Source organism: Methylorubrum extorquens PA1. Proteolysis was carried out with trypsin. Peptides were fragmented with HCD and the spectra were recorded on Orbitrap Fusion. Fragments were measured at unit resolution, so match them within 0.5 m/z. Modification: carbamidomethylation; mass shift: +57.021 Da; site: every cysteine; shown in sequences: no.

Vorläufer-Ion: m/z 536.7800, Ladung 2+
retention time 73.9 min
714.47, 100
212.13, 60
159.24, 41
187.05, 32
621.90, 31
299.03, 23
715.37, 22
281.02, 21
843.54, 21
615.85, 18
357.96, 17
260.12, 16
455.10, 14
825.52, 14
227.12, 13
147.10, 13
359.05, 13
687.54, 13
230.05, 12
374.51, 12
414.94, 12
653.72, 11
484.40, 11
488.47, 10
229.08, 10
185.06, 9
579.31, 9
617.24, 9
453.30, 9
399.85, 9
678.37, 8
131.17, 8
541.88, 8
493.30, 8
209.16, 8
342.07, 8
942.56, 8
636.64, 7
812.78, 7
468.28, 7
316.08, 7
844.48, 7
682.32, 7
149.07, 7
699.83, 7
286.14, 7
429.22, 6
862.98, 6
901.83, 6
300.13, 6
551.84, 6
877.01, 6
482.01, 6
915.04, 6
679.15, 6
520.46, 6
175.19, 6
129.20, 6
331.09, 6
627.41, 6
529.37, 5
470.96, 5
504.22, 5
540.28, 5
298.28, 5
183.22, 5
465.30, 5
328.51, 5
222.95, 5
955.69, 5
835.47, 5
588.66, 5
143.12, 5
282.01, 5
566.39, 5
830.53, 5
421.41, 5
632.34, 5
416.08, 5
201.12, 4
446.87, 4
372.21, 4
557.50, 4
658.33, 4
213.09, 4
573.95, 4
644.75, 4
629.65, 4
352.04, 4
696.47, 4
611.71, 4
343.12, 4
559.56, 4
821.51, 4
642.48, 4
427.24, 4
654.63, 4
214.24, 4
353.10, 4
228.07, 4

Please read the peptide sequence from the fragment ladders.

The precursor at m/z 536.7800, charge 2+, has a neutral mass of 1071.545 Da.

Here is the y series, read from the C-terminus and starting from water plus a proton (19.018):
y1 147.10: +128.08 = K/Q
y2 260.12: +113.02 = L/I
y4 488.47: +228.35 = a gap (could be D + L/I, or E + V, or M + P, or N + N, in either order)
y5 617.24: +128.77 = E
y6 714.47: +97.23 = P
y7 843.54: +129.07 = E
y8 942.56: +99.02 = V
From the last y ion to the intact peptide (MH+): 129.99 = residues left unassigned

b ions read from the N-terminal end; the starting point is a proton (1.007):
b(n) 131.17: +130.16 = residues left unassigned
b(n) 230.05: +98.88 = V

Together the steps give [gap 130.16]VEPE[gap 228.35]L(K/Q), with each open stretch written as its mass. Read L as L or I.

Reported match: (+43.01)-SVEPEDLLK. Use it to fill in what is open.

130.16 = (+43.01)-S (calculated 130.038)
228.35 = DL (calculated 228.111)
Peptide mass: 1071.545 Da (calculated).

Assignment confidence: 85%
Peaks accounted for: {"b1": 131.17, "y1": 147.10, "b2-H2O": 212.13, "b2": 230.05, "y2": 260.12, "a3": 331.09, "y6++": 357.96, "y4": 488.47, "y5": 617.24, "b6-H2O": 682.32, "y6-H2O": 696.47, "y6": 714.47, "y6 M+1": 715.37, "y7-H2O": 825.52, "y7": 843.54, "y7 M+1": 844.48, "y8": 942.56}